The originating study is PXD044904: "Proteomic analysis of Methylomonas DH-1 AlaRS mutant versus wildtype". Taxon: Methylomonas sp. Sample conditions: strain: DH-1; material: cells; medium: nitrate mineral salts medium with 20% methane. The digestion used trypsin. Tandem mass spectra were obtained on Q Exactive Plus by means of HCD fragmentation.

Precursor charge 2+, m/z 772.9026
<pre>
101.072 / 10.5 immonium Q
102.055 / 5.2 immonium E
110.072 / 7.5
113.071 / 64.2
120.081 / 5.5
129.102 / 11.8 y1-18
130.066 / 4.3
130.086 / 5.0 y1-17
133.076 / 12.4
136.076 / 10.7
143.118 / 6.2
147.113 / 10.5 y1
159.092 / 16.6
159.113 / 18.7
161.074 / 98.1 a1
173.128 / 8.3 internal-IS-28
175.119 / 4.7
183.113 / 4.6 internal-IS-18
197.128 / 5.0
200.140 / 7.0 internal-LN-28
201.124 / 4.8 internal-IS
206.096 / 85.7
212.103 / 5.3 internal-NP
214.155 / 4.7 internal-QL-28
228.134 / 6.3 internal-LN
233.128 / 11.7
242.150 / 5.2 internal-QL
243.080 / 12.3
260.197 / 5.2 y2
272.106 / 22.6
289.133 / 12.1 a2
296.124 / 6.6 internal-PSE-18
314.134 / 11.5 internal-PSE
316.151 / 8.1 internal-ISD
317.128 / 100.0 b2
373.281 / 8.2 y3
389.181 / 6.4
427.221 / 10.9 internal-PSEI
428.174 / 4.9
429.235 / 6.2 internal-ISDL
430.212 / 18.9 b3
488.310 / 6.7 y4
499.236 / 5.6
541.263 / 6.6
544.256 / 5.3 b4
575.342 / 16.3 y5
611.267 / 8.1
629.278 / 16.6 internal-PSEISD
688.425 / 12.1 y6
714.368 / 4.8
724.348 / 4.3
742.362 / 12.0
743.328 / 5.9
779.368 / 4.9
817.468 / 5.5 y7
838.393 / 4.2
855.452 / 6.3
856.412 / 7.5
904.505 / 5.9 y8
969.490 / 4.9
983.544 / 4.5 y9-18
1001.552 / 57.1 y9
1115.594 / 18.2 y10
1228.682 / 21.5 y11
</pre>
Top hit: (+57.02)-MQLNPSEISDLIK 70%
Precursor neutral mass: 1543.791 Da